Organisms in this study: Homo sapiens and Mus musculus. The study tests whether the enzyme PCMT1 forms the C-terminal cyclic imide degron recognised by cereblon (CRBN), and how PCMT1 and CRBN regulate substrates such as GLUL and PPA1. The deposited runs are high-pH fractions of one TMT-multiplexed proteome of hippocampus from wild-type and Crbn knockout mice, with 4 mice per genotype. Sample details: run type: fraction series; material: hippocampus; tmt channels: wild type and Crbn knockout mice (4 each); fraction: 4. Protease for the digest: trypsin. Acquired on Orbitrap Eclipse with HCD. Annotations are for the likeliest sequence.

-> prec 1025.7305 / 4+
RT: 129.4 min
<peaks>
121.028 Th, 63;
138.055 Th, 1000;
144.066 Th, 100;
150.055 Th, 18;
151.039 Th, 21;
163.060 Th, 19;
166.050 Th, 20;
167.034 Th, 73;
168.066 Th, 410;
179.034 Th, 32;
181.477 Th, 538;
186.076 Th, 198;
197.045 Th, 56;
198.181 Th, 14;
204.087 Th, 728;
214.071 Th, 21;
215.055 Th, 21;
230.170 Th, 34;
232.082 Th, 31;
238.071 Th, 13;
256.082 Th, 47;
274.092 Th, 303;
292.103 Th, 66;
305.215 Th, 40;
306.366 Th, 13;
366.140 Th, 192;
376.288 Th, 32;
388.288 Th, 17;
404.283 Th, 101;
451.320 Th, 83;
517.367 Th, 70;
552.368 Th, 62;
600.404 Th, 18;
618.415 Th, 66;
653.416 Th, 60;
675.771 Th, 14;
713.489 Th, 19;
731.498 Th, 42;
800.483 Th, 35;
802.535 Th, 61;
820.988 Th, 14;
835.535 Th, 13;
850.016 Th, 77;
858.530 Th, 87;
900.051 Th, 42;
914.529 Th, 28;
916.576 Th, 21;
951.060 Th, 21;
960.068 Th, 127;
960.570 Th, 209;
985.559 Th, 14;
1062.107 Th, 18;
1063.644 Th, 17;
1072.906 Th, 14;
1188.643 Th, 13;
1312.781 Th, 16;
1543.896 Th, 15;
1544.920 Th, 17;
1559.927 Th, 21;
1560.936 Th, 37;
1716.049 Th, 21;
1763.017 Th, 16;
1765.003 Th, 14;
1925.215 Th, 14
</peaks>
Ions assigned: y1 +K[TMTpro] at 451.320; y2 +T at 552.368; y3 +T at 653.416; y4 +F at 800.483; y5 +N at 914.529; y6 +A at 985.559; y9 +LTL at 1312.781; b1 +[TMTpro]-V at 404.283; b2 +L at 517.367; b3 +T at 618.415; b4 +L at 731.498; b5 +A at 802.535; b6 +N at 916.576; b7 +F at 1063.644; b3-H2O at 600.404; b4-H2O at 713.489; a1 at 376.288; oxonium HexNAc fragment at 138.055; oxonium HexNAc fragment at 144.066; oxonium HexNAc-2H2O at 168.066; oxonium HexNAc-H2O at 186.076; oxonium HexNAc at 204.087; oxonium NeuAc-H2O at 274.092; oxonium NeuAc at 292.103; oxonium HexHexNAc at 366.140; Y0^2+ at 858.530; Y1^2+ at 960.068; Y0 at 1716.049; whole tag at 305.215; Y1^2+ iso1 at 960.570
Call: [TMTpro]-VLTLANFTTK[TMTpro], glycosylated (about 2384 Da of glycan, composition uncertain)
Match confidence: 90%